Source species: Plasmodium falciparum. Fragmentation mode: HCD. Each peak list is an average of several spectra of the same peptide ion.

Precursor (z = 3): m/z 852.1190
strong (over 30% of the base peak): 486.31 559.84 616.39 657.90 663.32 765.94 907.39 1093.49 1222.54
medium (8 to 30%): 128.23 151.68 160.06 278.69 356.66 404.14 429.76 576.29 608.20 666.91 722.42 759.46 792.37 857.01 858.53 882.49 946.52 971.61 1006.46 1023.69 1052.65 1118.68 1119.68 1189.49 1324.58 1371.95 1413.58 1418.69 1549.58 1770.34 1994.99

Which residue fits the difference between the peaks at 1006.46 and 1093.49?
The step is 87.03; serine (S) has residue mass 87.03 and matches it.

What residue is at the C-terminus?
The residue is arginine (R).

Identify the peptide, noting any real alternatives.
(+144.10)-K(+144.10)NIDVLFLTESVDESC(+57.02)IQR
Assignment confidence: confident, 99%
Could also be: none found

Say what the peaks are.
| m/z | ion |
|---|---|
| 429.76 | b5²⁺ |
| 486.31 | b6²⁺ |
| 559.84 | b7²⁺ |
| 576.29 | y4 |
| 616.39 | b8²⁺ |
| 657.90 | b9-H2O²⁺ |
| 663.32 | y5 |
| 666.91 | b9²⁺ |
| 722.42 | b10-H2O²⁺ |
| 759.46 | b4 |
| 765.94 | b11-H2O²⁺ |
| 792.37 | y6 |
| 858.53 | b5 |
| 907.39 | y7 |
| 946.52 | b14²⁺ |
| 971.61 | b6 |
| 1006.46 | y8 |
| 1093.49 | y9 |
| 1118.68 | b7 |
| 1119.68 | b7 13C |
| 1222.54 | y10 |

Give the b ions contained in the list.
b4, b5, b6, b7, b8, b9 and b14.